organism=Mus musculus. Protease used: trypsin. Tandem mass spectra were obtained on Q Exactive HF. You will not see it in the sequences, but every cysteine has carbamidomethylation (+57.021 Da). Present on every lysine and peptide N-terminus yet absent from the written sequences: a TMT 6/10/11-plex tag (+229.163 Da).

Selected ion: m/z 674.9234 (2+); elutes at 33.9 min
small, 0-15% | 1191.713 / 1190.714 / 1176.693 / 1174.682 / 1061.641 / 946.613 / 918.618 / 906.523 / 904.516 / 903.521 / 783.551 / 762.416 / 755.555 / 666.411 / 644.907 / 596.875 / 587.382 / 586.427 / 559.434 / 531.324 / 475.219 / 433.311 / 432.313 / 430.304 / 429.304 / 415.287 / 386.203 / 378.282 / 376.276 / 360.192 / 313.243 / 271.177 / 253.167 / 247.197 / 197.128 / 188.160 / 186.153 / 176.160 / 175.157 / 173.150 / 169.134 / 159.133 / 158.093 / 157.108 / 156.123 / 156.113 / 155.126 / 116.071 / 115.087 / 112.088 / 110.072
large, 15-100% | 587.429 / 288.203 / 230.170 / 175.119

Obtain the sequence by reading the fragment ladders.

The precursor appears at m/z 674.9234 with charge 2+; its neutral mass is 1347.832 Da.

Take water plus a proton (19.018) as the start and read the y series from the C-terminus:
y1 175.119: +156.101 = R
y2 288.203: +113.084 = L/I
y ion 762.416: +474.213 = an unassigned stretch
Last y -> MH+ (whole peptide): 586.42 = K(+229.16) with the terminal +229.16

For the b series, read from the N-terminus and start from a proton (1.007):
b1 587.429: +586.422 = K(+229.16) with the terminal +229.16
b3 783.551: +196.122 = a gap that could be P + V
b4 946.613: +163.062 = Y
b5 1061.641: +115.028 = D
MH+ minus water minus the last b ion: 269.19 = a gap that could be L/I + R

What the steps support is K[196.122 Da]YDLR; they leave the rest open. Mass does not tell L from I, so L stands for either.

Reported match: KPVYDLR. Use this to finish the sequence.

196.122 = PV (calculated 196.121)
Peptide mass: 1347.828 Da (calculated).

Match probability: 98%
Assignments:
175.12 → y1+
288.20 → y2+
762.42 → y6+
587.43 → b1+
783.55 → b3+
946.61 → b4+
1061.64 → b5+
531.32 → b5++
157.11 → y1-H2O+
158.09 → y1-NH3+
271.18 → y2-NH3+
386.20 → y3-NH3+
559.43 → a1+
755.56 → a3+
918.62 → a4+
666.41 → precursor-NH3++
169.13 → int. PV-CO
197.13 → int. PV
360.19 → int. PVY
475.22 → int. PVYD
112.09 → R-NH3 immonium
230.17 → intact tag